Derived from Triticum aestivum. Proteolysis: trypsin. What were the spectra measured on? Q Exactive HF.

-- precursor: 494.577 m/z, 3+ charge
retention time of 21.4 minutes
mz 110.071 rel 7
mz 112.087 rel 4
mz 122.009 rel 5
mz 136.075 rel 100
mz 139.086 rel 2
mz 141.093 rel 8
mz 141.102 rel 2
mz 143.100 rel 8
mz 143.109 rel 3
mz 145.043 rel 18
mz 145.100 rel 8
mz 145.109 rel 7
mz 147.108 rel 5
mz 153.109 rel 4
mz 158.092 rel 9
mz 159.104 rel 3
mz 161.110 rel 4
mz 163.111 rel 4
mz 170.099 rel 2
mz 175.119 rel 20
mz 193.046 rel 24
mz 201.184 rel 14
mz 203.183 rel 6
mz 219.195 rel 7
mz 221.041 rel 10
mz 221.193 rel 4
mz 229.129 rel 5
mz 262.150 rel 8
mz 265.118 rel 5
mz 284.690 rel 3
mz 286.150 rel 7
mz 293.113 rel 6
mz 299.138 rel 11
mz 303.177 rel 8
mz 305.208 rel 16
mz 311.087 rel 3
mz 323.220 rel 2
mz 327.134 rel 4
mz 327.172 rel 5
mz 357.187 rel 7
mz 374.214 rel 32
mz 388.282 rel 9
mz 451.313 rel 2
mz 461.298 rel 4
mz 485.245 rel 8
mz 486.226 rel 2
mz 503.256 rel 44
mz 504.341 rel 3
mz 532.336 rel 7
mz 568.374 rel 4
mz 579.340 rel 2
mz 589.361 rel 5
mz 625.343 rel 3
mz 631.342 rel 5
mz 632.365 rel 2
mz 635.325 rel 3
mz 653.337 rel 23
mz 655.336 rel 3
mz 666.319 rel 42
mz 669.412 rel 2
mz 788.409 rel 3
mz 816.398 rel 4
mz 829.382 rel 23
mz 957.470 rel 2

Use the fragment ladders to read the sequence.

For precursor m/z 494.577 and charge 3+: neutral mass 1480.709 Da.

Beginning at water plus a proton (19.018), read the y ions from the C-terminus:
y1 175.119: +156.101 = R
y? 303.177: +128.058 = a gap consistent with Q, or A + G
y? 374.214: +71.037 = A
y? 503.256: +129.042 = E
y? 666.319: +163.063 = Y
y? 829.382: +163.063 = Y
Step from the last y ion to MH+: 652.33 = unidentified residues

b series, read from the N-terminus, starting from a proton (1.007):
b2 221.041: +220.034 = a gap consistent with A + C(+45.99)
b3 653.337: +432.296 = K(+304.21)
b4 816.398: +163.061 = Y

From these steps alone: (220.034 Da)K[+304.2054]YYEA(128.058 Da)R.

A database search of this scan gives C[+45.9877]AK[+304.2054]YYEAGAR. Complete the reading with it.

220.034 = C[+45.9877]A (calculated 220.034)
128.058 = GA (calculated 128.059)
Total: 1480.711 Da calculated, 1480.709 Da from the precursor.

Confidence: secure, 99%
Peaks accounted for: 175.119 [y1]; 303.177 [y3]; 374.214 [y4]; 503.256 [y5]; 666.319 [y6]; 829.382 [y7]; 631.342 [y8^2+]; 221.041 [b2]; 653.337 [b3]; 327.172 [b3^2+]; 816.398 [b4]; 158.092 [y1-NH3]; 229.129 [y2-NH3]; 286.150 [y3-NH3]; 357.187 [y4-NH3]; 485.245 [y5-H2O]; 486.226 [y5-NH3]; 635.325 [b3-H2O]; 122.009 [a1]; 193.046 [a2]; 625.343 [a3]; 788.409 [a4]; 265.118 [internal-YE-CO]; 293.113 [internal-YE]; 299.138 [internal-YY-CO]; 327.134 [internal-YY]; 504.341 [internal-AK[+304.2054]]; 112.087 [Imm-R-NH3]; 136.075 [Imm-Y]